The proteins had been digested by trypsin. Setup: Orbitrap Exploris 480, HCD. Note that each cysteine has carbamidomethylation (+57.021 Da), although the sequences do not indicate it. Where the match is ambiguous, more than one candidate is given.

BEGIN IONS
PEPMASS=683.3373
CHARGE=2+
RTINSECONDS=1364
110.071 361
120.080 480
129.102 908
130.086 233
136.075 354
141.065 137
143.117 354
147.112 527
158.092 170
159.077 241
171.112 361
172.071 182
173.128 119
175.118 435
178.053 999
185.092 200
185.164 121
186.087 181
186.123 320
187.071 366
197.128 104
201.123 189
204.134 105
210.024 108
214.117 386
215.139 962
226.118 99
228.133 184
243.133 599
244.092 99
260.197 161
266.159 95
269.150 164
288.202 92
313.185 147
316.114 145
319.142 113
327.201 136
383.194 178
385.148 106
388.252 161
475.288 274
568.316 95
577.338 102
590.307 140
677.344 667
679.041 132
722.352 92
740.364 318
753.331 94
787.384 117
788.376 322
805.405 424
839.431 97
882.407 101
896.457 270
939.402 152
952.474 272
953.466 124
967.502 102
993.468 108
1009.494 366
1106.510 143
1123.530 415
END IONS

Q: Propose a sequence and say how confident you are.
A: {"LENGFQSDSGALK": "99%"}

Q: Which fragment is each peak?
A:
- a2, 215.14
- y1-H2O, 129.10
- y7, 677.34
- b2, 243.13
- y1, 147.11
- imm F, 120.08
- y8, 805.41
- y11, 1123.53
- y10, 1009.49
- y8-NH3, 788.38
- y5, 475.29
- y9, 952.47
- y1-NH3, 130.09
- y2, 260.20
- y4, 388.25
- y11-NH3, 1106.51
- y6, 590.31
- y8-H2O, 787.38
- internal-NGF, 319.14

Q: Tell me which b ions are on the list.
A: b2.

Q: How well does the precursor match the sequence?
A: Using the theoretical m/z of 683.3359, one obtains an error of +2.1 ppm.